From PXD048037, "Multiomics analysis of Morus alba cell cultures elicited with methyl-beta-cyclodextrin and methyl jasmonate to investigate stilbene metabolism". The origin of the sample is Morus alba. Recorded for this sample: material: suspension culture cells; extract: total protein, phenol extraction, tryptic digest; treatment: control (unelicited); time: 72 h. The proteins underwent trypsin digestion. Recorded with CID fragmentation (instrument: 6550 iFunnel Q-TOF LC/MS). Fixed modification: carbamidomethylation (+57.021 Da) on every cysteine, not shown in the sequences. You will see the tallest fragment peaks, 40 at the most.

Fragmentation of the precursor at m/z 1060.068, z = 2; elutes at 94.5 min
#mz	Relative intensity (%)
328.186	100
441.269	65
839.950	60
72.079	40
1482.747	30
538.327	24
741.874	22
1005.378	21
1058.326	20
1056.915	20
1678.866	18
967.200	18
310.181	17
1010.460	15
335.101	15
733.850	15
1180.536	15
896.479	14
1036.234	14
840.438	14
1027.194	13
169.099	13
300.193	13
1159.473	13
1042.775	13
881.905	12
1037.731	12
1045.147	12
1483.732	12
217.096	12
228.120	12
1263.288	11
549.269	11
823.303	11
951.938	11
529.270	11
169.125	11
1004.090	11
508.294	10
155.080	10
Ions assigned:
y15	1482.75
y15^2+	741.87
y17	1678.87
y17^2+	839.95
y18^2+	896.48
b3	328.19
b4	441.27
b5	538.33
b3-18	310.18
a3	300.19
PA internal	169.10
Imm-V	72.08
Top candidate: (fo)-SLVLPVPAFNVINGGSHAGNK, probability 30%; S(fo)LVLPVPAFNVINGGSHAGNK, probability 5%
Precursor neutral mass: 2118.121 Da